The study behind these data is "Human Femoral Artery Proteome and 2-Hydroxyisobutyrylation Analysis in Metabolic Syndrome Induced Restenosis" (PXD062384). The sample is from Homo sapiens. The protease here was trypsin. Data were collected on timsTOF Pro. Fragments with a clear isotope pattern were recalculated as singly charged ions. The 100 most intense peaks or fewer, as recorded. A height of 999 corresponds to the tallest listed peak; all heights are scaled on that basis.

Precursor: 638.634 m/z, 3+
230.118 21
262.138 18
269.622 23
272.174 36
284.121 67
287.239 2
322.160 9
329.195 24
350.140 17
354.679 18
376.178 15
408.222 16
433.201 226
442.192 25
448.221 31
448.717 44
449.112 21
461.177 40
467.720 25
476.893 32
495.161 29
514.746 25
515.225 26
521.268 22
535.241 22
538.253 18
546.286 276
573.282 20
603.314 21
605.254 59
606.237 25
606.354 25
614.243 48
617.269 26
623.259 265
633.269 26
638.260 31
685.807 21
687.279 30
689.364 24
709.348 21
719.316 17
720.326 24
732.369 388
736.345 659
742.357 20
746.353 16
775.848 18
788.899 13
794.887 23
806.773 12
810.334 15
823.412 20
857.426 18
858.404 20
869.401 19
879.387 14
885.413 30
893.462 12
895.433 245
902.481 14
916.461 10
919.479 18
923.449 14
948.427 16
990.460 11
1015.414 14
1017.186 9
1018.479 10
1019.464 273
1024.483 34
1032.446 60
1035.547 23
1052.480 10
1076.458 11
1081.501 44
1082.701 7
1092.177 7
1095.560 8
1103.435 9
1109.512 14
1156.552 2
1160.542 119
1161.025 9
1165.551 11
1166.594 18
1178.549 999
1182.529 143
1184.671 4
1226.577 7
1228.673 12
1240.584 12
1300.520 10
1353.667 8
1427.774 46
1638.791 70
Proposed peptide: KNYC[Carbamidomethyl]GLPGEYWLGNDK
Confidence in the match: near certain
Runners-up: none found
Intensity explained: 71% | Protein match: Fibrinogen beta chain (FGB, P02675) | Neutral mass: 1912.880 Da
Interpreted peaks:
y2	262.14
y3	376.18
y4	433.20
y7++	448.22
y5	546.29
b5-H2O	605.25
b5-NH3	606.24
b5	623.26
int PGEYW	633.27
b6-NH3	719.32
y6	732.37
b6	736.35
int PGEYWL	746.35
y7	895.43
b9	1019.46
y8	1024.48
y9	1081.50
y10-H2O	1160.54
y10	1178.55
b10	1182.53